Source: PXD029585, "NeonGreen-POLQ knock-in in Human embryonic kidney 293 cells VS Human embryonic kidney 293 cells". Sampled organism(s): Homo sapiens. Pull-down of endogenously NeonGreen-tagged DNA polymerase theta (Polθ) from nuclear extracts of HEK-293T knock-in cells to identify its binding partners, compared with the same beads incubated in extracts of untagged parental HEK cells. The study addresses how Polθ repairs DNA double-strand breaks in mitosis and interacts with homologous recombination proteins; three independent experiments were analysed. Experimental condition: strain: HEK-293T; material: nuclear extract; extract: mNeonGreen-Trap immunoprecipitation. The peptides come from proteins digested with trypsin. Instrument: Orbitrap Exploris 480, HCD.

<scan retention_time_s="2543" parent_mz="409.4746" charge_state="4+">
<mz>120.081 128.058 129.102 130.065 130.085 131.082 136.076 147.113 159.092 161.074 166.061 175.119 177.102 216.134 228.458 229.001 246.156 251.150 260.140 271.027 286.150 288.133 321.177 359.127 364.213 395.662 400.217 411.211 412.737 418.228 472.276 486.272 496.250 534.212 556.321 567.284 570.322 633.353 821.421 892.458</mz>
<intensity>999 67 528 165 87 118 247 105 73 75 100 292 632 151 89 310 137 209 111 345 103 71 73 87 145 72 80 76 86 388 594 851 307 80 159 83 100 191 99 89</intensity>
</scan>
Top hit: RDSVLRPFPASYAR
Probability: 0.99
PTMs: none | Calculated mass: 1633.8689 Da | Explained intensity: 39% | Backbone bonds with an ion: 7 of 13 | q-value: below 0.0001 | Protein: Protein mono-ADP-ribosyltransferase PARP16 (PARP16, Q8N5Y8) | Location: 36-49
Peak annotations: 175.119 (y1) | 246.156 (y2) | 496.250 (y4) | 567.284 (y5) | 364.213 (b6++) | 412.737 (b7++) | 486.272 (b8++) | 570.322 (b10++) | 128.058 (b2-NH3++) | 120.081 (immonium F) | 136.076 (immonium Y)
Probably co-isolated: GFLHTWAGMSKPSSK, 4+, precursor 409.21. Ions: 147.113 (y1) | 321.177 (y3) | 418.228 (y4) | 633.353 (y6) | 821.421 (y8) | 892.458 (y9)